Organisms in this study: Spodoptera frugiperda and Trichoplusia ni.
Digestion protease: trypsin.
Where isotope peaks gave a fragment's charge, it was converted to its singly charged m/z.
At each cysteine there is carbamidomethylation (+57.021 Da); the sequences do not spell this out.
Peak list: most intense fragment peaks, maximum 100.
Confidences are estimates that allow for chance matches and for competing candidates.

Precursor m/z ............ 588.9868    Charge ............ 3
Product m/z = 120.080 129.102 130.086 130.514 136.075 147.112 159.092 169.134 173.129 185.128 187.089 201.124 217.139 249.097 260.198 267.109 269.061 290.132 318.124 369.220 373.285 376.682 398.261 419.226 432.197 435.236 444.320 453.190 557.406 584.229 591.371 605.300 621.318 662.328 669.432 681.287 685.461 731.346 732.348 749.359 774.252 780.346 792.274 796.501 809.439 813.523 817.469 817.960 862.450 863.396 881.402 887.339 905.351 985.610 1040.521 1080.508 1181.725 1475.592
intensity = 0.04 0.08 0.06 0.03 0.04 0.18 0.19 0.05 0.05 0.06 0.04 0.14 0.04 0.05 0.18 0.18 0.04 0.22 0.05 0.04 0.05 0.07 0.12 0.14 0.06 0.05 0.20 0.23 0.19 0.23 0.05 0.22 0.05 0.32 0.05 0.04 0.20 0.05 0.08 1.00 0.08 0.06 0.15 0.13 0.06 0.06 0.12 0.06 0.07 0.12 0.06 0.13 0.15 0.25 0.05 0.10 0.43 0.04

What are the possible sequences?
MWEHPVTAQQIALLK (very high, 99%)

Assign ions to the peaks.
y1-H2O 129.102, y1-NH3 130.086, y1 147.112, Imm-W 159.092, internal VT-CO 173.129, internal IA 185.128, internal VT 201.124, internal EH-H2O 249.097, y2 260.198, internal EH 267.109, a2 290.132, b2 318.124, y3 373.285, b7-H2O++ 432.197, internal HPVT 435.236, y4 444.320, internal WEH 453.190, y5 557.406, b4 584.229, y11++ 591.371, b5 681.287, y6 685.461, b6 780.346, y7-NH3 796.501, y7 813.523, y14++ 817.469, b7-H2O 863.396, b7 881.402, y9 985.610, b9 1080.508, y11 1181.725

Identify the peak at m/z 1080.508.
The ion b9 accounts for m/z 1080.508: the first 9 residues (MWEHPVTAQ), charge 1+.

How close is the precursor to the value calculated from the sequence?
Calc. m/z 588.9870, error -0.4 ppm.

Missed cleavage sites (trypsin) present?
None were missed.

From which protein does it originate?
Phosphopantothenoylcysteine decarboxylase (LOC113501912, A0A7E5WF45, Trichoplusia ni), residues 139 to 153.